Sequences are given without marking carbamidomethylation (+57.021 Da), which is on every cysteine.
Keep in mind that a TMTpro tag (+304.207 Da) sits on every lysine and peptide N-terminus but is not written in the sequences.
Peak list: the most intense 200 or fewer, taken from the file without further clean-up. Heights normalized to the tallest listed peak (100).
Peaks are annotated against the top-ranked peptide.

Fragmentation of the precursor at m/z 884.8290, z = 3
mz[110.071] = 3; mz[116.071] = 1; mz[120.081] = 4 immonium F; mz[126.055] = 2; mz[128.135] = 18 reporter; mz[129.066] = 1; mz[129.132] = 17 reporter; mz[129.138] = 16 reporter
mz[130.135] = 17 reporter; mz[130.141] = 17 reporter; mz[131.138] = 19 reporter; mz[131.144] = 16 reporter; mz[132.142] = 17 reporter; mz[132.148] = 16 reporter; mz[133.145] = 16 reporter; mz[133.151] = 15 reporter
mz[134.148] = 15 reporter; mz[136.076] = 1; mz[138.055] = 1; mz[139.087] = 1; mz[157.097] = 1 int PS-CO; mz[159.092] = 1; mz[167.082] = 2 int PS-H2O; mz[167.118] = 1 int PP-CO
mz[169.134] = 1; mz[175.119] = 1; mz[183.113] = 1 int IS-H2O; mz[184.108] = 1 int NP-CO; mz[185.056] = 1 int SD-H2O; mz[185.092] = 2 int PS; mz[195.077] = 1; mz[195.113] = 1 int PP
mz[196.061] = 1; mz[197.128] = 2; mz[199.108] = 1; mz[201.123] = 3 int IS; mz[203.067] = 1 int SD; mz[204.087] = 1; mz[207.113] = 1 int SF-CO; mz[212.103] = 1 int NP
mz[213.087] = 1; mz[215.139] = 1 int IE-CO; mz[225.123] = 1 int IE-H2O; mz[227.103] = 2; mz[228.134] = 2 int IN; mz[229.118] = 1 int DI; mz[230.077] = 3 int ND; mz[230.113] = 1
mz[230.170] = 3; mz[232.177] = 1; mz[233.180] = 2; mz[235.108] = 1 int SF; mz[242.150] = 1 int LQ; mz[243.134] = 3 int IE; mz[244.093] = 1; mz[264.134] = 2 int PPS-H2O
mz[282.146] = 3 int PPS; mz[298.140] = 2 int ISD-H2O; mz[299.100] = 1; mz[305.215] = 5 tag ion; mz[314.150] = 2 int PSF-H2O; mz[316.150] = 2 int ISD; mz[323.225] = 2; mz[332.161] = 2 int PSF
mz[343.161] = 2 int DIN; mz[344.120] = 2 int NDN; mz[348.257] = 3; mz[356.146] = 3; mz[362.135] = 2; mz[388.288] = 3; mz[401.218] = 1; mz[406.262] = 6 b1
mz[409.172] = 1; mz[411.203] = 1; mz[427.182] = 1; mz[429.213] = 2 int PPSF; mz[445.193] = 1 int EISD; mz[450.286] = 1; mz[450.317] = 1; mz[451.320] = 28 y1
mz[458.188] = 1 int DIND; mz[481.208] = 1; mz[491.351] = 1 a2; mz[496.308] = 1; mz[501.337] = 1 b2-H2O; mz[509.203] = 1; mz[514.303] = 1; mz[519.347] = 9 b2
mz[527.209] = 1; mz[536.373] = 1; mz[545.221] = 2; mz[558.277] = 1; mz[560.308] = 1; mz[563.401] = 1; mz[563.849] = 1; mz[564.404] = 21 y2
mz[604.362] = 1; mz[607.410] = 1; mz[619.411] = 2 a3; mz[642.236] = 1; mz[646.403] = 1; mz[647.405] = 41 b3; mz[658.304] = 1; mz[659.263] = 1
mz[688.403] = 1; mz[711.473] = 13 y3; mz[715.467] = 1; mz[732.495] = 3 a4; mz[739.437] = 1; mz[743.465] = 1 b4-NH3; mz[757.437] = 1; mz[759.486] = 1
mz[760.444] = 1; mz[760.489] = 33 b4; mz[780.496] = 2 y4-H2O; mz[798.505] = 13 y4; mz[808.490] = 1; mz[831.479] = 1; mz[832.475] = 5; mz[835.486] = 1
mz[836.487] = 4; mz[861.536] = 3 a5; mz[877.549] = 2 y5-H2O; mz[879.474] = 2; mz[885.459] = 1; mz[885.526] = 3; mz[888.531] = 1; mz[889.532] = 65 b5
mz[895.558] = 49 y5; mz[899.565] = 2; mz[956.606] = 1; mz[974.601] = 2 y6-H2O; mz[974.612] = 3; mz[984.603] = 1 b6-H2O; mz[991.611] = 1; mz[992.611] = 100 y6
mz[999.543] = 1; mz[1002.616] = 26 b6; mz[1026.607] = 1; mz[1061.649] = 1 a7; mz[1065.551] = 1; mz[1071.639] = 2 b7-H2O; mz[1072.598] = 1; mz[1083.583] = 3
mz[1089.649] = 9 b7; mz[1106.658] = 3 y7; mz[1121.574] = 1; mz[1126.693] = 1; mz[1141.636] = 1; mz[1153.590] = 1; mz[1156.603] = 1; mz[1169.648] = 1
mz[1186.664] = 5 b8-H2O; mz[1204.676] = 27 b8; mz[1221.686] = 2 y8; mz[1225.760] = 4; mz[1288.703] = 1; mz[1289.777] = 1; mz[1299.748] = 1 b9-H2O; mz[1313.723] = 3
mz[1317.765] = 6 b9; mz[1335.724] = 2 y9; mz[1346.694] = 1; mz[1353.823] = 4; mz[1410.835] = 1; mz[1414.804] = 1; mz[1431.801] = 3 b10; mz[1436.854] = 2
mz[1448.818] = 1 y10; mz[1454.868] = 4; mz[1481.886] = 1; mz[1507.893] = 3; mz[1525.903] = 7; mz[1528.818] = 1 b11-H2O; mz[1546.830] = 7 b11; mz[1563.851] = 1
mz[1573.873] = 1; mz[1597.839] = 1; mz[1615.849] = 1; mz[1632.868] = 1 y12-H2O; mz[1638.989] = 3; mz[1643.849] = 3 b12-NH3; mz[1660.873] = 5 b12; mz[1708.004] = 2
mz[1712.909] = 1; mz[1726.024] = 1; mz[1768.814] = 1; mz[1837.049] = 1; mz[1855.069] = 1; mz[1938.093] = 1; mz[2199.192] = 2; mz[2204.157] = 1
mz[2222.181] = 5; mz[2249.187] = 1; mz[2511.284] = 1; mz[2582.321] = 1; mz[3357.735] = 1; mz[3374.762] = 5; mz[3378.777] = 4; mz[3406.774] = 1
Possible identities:
#1 TLQIEISDINDNPPSFLK, 99%
Formula: C107[13C]14H196N24[15N]4O37
Explained intensity: 82%
Backbone bonds with an ion: 17 of 17
Organism: Rattus norvegicus

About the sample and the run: The analysed material came from Rattus norvegicus. Conditions of this sample: material: hippocampus; time: aged (70 weeks old at start); tmt mix: ethanol gavage and water gavage rats; fraction: 4. The proteins had been digested by trypsin. The experiment used Q Exactive HF as its mass spectrometer.